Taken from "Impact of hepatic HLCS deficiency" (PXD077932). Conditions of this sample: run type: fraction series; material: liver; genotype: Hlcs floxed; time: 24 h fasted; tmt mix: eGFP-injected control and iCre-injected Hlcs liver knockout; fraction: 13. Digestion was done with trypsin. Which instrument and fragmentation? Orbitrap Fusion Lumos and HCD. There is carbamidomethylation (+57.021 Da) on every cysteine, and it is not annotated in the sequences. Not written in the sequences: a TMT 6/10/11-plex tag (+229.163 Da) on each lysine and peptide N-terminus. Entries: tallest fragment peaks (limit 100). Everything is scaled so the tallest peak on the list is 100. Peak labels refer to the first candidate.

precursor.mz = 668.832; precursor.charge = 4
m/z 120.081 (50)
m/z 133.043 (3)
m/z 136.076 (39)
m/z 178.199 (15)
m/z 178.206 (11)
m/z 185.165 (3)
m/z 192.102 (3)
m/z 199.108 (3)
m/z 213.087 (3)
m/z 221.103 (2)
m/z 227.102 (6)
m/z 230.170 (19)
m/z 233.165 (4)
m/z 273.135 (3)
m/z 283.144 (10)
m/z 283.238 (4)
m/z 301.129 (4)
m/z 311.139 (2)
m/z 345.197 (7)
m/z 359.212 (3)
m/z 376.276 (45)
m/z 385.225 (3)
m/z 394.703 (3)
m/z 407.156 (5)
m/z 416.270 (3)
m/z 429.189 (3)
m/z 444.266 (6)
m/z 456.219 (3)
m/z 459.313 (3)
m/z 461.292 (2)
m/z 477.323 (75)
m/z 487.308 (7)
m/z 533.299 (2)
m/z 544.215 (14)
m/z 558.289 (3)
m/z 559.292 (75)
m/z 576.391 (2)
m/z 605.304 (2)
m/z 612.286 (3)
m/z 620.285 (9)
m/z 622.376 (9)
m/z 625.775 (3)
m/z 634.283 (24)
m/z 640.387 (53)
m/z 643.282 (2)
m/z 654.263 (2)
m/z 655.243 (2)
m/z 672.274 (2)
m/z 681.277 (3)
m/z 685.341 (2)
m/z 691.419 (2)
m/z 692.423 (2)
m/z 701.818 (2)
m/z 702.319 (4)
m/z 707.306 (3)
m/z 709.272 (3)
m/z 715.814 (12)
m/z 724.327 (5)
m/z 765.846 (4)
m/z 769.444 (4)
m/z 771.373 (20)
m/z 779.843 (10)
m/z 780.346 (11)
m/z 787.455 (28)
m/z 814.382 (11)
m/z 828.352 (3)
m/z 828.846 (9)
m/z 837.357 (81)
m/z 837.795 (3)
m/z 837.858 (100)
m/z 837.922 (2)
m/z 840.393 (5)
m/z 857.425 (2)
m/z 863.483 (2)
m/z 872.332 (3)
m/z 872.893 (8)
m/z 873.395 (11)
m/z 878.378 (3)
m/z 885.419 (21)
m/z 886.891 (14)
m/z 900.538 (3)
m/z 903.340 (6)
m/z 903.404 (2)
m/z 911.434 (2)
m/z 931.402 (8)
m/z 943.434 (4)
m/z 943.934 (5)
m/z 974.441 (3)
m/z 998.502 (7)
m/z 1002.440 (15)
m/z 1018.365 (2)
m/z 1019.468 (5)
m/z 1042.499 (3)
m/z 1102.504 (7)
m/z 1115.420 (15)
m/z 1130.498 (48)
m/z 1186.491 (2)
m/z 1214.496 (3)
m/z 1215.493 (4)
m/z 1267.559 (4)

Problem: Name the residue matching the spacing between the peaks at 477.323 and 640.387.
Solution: That is a gap of 163.064, so it matches tyrosine (Y) (residue mass 163.063).

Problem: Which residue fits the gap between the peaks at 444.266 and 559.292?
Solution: The spacing comes out at 115.026. That corresponds to aspartate (D), residue mass 115.027.

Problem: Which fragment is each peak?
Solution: 376.276 -> y1 | 477.323 -> y2 | 640.387 -> y3 | 787.455 -> y4 | 900.538 -> y5 | 345.197 -> b1 | 444.266 -> b2 | 559.292 -> b3 | 771.373 -> b5 | 931.402 -> b6 | 1002.440 -> b7 | 1130.498 -> b8 | 1267.559 -> b9 | 634.283 -> b9++ | 715.814 -> b10++ | 779.843 -> b11++ | 837.357 -> b12++ | 886.891 -> b13++ | 943.434 -> b14++ | 459.313 -> y2-H2O | 622.376 -> y3-H2O | 769.444 -> y4-H2O | 385.225 -> y4-H2O++ | 625.775 -> b9-NH3++ | 707.306 -> b10-NH3++ | 828.352 -> b12-H2O++ | 828.846 -> b12-NH3++ | 878.378 -> b13-NH3++ | 416.270 -> a2 | 903.404 -> a6 | 974.441 -> a7 | 1102.504 -> a8 | 213.087 -> int DP | 273.135 -> int HY-CO | 283.144 -> int FY-CO | 301.129 -> int HY | 311.139 -> int FY | 407.156 -> int YQD | 429.189 -> int QHY | 544.215 -> int HYQD | 709.272 -> int PDCAQH | 120.081 -> imm(F) | 133.043 -> imm(C(cam)) | 136.076 -> imm(Y) | 230.170 -> whole tag | 780.346 -> b11++ 13C | 837.858 -> b12++ 13C | 943.934 -> b14++ 13C

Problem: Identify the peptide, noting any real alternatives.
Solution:
  DVDPDCAQHYQDVLFYTK - 99%

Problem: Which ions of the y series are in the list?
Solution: y1, y2, y3, y4 and y5.